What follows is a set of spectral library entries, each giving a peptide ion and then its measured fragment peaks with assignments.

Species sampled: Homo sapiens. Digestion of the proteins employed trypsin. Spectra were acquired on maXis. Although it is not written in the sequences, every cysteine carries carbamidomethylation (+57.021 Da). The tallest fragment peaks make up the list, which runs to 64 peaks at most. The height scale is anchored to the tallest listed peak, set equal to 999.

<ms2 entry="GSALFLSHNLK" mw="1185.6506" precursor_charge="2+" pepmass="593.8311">
<x>216.105 277.157 281.477 284.166 311.183 321.135 329.189 339.142 371.215 374.245 376.248 385.218 397.248 403.237 431.232 447.237 452.225 453.234 458.242 458.687 468.217 476.244 486.288 503.814 511.302 514.295 521.260 521.809 522.196 558.329 565.310 567.326 571.326 577.811 580.326 583.358 598.331 600.278 624.276 639.700 676.378 684.320 693.403 711.418 712.395 730.390 756.409 779.484 780.367 823.440 827.472 841.461 858.479 860.221 860.498 865.525 893.537 921.543 931.522 971.567 1040.568 1075.610 1179.557 1186.652</x>
<int>69 32 29 39 27 27 47 62 39 100 49 41 34 27 81 31 98 54 190 61 57 37 117 35 219 42 41 69 43 37 105 28 30 29 71 165 716 51 32 37 42 33 31 711 137 35 29 91 247 41 42 97 999 28 312 32 103 34 32 315 77 86 54 411</int>
<ann>"" "" "" "" "" "" "" "int. SHN" "" "y3" "" "" "" "" "" "" "int. LSHN" "" "b5-H2O" "" "" "b5" "y8++" "" "y4" "" "" "y9++" "" "" "" "" "b6-H2O" "" "y5-H2O" "" "y5" "" "" "" "b7" "" "y6-H2O" "y6" "" "" "" "" "" "" "" "y7-NH3" "y7" "" "" "" "" "" "" "y8" "b10" "" "" ""</ann>
</ms2>
Match probability: 0.99